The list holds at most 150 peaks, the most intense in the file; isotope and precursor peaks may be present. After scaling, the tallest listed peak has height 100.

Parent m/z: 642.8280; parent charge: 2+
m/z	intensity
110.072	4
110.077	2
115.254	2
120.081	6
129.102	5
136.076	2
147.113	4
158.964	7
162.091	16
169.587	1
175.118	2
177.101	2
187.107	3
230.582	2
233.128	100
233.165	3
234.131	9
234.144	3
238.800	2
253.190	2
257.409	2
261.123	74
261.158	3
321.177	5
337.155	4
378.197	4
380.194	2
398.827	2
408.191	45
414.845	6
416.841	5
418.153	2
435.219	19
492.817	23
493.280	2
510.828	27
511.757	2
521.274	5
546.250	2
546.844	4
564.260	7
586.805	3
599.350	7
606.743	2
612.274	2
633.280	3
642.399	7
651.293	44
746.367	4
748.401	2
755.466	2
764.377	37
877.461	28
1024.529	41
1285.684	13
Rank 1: (+26.02)-AYFLISEGGSSK
Confidence: probable
Calculated mass: 1283.6398 Da; Matched intensity: 74%; Backbone bonds with an ion: 10 of 11; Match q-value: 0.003; Protein match: ABC-type dipeptide/oligopeptide/nickel transport system, permease component (NCAV_1567, A0A2K5ASW4); Location: 106-117; Taxon: Candidatus Nitrosocaldus
Peak annotations: y1 147.113 | y2 234.144 | y3 321.177 | y4 378.197 | y5 435.219 | y6 564.260 | y7 651.293 | y8 764.377 | y9 877.461 | y10 1024.529 | b2 261.123 | b3 408.191 | b4 521.274 | y1-H2O 129.102 | y6-H2O 546.250 | y7-H2O 633.280 | y8-H2O 746.367 | a2 233.128 | a3 380.194 | a4 493.280 | internal FL-CO 233.165 | internal FL 261.158 | imm F 120.081 | imm Y 136.076 | a2 isotope 234.131

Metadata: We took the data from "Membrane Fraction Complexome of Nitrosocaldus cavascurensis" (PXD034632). Taxon: Candidatus Nitrosocaldus cavascurensis. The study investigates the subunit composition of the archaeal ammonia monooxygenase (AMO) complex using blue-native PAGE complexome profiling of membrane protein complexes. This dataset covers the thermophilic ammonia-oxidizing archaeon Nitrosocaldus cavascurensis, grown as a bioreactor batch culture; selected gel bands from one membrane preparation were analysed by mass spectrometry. Sample conditions: material: cell membrane fraction; medium: freshwater medium with 1 mM ammonium chloride and 1 mM pyruvate; setting: bioreactor batch culture at 68 °C, pH 7.0; extract: n-dodecyl-beta-D-maltoside solubilized membrane proteins, blue-native PAGE gel bands. The proteins had been digested by trypsin. Data acquired on Q Exactive HF. Fragments with a clear isotope pattern were recalculated as singly charged ions.